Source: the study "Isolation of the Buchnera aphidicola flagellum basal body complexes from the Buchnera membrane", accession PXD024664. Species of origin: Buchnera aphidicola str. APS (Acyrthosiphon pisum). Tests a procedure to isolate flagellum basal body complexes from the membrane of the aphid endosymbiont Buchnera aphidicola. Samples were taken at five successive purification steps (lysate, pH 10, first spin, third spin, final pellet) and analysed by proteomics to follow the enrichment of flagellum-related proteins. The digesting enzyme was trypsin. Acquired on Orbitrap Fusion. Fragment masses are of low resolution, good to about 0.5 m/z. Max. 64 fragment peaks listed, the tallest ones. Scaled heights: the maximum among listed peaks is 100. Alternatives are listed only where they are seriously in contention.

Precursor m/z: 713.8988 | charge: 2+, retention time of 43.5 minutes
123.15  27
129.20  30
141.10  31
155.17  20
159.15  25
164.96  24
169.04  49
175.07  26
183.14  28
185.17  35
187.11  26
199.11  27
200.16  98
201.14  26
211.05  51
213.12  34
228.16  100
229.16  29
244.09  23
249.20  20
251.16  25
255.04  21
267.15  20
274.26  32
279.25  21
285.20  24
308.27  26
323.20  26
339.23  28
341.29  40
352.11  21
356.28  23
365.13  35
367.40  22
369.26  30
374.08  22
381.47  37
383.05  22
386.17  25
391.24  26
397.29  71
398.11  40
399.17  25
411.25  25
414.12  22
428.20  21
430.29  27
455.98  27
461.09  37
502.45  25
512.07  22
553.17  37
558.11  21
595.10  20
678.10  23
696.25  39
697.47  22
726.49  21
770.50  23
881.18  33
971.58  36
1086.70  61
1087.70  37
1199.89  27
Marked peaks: 175.07: y1 +R | 391.24: y3 +SE | 971.58: y9 | 1086.70: y10 +D | 1199.89: y11 +I | 228.16: b2 +NI | 341.29: b3 +I | 211.05: b2-NH3 | 323.20: b3-H2O | 200.16: a2 | 428.20: a4 | 1087.70: y10+i
Proposed peptide: NIIDSGLPILSER
Match probability: 99%
Could also be: n/a
Modifications: none | Formula: C62H107N17O21 | Calculated mass: 1425.7827 Da | Matched intensity: 28% | Backbone bonds with an ion: 5 of 12 | From protein: Probable septum site-determining protein MinC (minC, P57412) | Position in protein: 89-101 | Neutral mass: 1425.783 Da | Order not fixed by the main ion series: N1-I2, S5-L10, S11-E12